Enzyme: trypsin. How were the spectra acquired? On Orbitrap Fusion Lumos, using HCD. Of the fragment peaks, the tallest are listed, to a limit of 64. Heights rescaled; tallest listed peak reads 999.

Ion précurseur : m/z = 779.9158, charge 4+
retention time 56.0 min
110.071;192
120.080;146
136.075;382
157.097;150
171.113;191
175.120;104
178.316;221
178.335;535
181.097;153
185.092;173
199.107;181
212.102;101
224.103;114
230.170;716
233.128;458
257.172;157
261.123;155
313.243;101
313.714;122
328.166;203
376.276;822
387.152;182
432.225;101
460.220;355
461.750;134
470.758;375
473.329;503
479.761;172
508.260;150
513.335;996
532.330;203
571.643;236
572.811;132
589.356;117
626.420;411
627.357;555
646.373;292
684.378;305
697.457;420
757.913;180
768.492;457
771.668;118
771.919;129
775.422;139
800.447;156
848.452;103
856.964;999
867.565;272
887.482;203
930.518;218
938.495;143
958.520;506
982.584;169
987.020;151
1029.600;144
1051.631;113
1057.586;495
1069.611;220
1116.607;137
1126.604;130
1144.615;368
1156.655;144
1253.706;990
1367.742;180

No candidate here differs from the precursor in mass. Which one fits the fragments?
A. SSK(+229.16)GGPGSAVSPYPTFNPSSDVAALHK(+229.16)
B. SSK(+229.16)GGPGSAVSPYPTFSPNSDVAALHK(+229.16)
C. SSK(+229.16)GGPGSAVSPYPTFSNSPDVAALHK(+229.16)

Best fit: A

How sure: very strong, 99%
Ion assignments: 376.276 y1 +K(+229.16); 513.335 y2 +H; 257.172 y2(2+); 626.420 y3 +L; 313.714 y3(2+); 697.457 y4 +A; 768.492 y5 +A; 867.565 y6 +V; 982.584 y7 +D; 1156.655 y9 +SS; 1253.706 y10 +P; 627.357 y10(2+); 1367.742 y11 +N; 684.378 y11(2+); 757.913 y12(2+) +F; 856.964 y14(2+) +PT; 571.643 y14(3+); 938.495 y15(2+) +Y; 987.020 y16(2+) +P; 532.330 b3 +SSK(+229.16); 589.356 b4 +G; 646.373 b5 +G; 800.447 b7 +PG; 887.482 b8 +S; 958.520 b9 +A; 479.761 b9(2+); 1057.586 b10 +V; 1144.615 b11 +S; 572.811 b11(2+); 848.452 y14-NH3(2+); 470.758 b9-H2O(2+); 1126.604 b11-H2O; 930.518 a9; 775.422 precursor-H2O(4+); 157.097 internal SP-CO; 171.113 internal AV; 181.097 internal PT-H2O; 185.092 internal SP; 199.107 internal PT; 212.102 internal NP; 233.128 internal PY-CO; 261.123 internal PY; 387.152 internal PSSD; 460.220 internal PTFN; 110.071 Imm-H; 120.080 Imm-F; 136.075 Imm-Y; 230.170 whole tag